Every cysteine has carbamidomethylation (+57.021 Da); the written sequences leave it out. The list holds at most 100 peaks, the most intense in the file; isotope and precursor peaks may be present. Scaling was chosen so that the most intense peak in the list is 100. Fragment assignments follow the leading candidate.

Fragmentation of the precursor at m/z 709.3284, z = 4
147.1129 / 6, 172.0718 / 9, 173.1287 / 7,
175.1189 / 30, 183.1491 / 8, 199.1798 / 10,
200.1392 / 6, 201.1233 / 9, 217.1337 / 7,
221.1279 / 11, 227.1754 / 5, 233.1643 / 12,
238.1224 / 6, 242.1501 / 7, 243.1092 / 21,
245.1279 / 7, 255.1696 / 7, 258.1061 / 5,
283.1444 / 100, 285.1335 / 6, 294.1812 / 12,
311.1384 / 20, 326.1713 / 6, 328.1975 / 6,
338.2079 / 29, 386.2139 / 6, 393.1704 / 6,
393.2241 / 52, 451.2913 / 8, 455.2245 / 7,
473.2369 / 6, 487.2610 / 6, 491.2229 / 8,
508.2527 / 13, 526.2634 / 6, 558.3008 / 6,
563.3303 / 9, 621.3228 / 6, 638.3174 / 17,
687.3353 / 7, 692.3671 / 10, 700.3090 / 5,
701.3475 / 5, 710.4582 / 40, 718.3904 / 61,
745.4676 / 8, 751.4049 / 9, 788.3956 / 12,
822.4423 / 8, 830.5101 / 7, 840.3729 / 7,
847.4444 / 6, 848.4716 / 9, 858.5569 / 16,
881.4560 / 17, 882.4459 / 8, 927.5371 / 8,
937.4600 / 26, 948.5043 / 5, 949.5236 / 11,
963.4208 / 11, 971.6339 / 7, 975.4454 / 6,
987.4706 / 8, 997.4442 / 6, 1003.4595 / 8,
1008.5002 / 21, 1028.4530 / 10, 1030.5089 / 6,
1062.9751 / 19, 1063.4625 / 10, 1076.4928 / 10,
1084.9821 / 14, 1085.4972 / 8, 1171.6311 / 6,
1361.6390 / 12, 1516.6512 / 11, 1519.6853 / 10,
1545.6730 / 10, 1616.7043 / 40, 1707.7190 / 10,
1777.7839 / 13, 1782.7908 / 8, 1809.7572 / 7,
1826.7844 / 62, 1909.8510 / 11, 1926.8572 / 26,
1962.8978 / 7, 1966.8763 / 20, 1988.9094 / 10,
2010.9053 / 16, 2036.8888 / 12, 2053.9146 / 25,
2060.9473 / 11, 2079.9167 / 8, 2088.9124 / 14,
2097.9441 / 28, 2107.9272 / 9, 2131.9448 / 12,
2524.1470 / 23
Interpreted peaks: none
Shortlist: unassigned
Observed mass: 2833.284 Da

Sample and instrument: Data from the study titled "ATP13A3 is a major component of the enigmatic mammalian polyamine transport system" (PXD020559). Organism(s): Cricetulus griseus. The study asks why mutant Chinese hamster ovary cells (CHO-MG) take up less polyamine and resist the polyamine synthesis inhibitor MGBG. Label-free membrane proteomics compared four biological replicates each of wild-type CHO and CHO-MG cells, alongside genome sequencing and knockdown or complementation of ATP13A3. The sample: strain: CHO cells; material: cells; extract: membrane fraction. enzyme=trypsin. The peptides were measured on Q Exactive HF. Multiply charged fragments may be listed at their singly charged m/z, since the data were charge-deconvoluted.